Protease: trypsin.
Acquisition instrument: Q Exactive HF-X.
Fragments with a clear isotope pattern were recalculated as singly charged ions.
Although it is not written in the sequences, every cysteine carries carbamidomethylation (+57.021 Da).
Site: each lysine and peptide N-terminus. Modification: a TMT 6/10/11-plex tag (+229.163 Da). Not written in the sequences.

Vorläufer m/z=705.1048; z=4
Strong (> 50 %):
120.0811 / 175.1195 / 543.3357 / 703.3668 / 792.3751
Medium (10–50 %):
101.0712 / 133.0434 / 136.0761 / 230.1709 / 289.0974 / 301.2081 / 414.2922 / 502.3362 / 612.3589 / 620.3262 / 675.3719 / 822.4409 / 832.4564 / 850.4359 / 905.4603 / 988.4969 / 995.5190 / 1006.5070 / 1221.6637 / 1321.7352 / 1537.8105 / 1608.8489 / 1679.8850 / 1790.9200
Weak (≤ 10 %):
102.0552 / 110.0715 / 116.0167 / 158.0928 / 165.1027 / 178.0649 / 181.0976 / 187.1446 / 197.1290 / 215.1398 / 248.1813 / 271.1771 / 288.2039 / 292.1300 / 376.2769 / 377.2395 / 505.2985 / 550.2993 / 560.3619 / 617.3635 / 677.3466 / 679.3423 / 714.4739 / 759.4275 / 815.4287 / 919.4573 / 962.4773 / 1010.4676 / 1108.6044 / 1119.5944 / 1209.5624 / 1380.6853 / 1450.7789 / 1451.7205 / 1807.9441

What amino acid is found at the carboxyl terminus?
Residue: arginine (R).

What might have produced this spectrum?
ALECFCQAASEVGKEEFLDR
Confidence in the match: secure

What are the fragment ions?
m/z 101.0712: imm Q
m/z 102.0552: imm E
m/z 120.0811: imm F
m/z 133.0434: imm C(cam)
m/z 158.0928: y1-NH3
m/z 175.1195: y1
m/z 230.1709: tag ion
m/z 289.0974: CQ internal
m/z 301.2081: b1
m/z 414.2922: b2
m/z 543.3357: b3
m/z 550.2993: y4
m/z 675.3719: a4
m/z 679.3423: y5
m/z 703.3668: b4
m/z 822.4409: a5
m/z 850.4359: b5
m/z 1010.4676: b6
m/z 1209.5624: b8
m/z 1321.7352: y9
m/z 1450.7789: y10
m/z 1537.8105: y11
m/z 1608.8489: y12
m/z 1679.8850: y13
m/z 1790.9200: y14-NH3
m/z 1807.9441: y14